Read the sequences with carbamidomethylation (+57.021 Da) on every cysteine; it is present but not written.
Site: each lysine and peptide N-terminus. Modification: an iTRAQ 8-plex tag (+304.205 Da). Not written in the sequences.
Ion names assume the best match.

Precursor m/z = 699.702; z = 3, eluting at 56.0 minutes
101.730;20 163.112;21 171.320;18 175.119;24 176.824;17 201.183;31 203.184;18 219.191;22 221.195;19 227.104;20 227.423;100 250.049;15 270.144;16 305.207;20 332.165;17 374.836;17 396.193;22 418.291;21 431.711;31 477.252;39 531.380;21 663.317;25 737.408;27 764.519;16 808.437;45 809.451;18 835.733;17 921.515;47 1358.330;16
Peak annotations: 175.119 = y1+, 737.408 = y7+, 808.437 = y8+, 921.515 = y9+, 477.252 = b2+, 663.317 = b4+
Top candidate: GDADQASNILASFGLSAR
Match probability: 90%
Modified residues: only the fixed ones; Elemental formula: C82[13C]7H145N26[15N]O31; Theoretical neutral mass: 2096.0805 Da; Intensity explained: 28%; Bond coverage: 6 of 17; Protein match: Matrin-3 (MATR3, A0A8C2PFC6); Organism: Capra hircus; Neutral mass: 2096.084 Da; Order taken from the database: G1-D2, A3-D4, Q5-I9, S12-A17

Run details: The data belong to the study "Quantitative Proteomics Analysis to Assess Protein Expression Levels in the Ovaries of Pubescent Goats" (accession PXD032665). The sample comes from Capra hircus. Sample conditions: strain: Anhui white goat; material: ovary; itraq mix: prepubertal and pubertal ovaries. Cleavage enzyme: trypsin. The instrument used was Q Exactive HF.